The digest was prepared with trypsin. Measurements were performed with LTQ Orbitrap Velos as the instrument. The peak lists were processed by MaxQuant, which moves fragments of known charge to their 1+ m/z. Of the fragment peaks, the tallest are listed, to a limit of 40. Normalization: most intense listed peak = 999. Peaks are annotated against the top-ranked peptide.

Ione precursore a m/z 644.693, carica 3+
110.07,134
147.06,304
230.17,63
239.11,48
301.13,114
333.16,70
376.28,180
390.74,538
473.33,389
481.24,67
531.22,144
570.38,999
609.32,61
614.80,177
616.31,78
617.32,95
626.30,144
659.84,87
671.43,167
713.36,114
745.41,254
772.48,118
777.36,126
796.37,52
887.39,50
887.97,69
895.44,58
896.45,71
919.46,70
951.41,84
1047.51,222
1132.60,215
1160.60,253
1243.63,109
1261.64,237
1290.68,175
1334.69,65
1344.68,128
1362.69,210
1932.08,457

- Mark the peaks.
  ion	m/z
y3	570.38
p	1932.08
y2	473.33
b8	1160.60
b9	1261.64
b7	1047.51
a8	1132.60
b10	1362.69
y1	376.28
y4	671.43
b10-H2O	1344.68
y5	772.48
b9-H2O	1243.63
a10	1334.69
tag ion	230.17

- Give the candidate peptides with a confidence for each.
  [TMT6plex]-RQEMESGITTPPK[TMT6plex]
Estimated probability: 0.99
Other candidates: none close

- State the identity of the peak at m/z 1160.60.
  Peak m/z 1160.60 -> b8: the first 8 residues (RQEMESGI), charge 1+.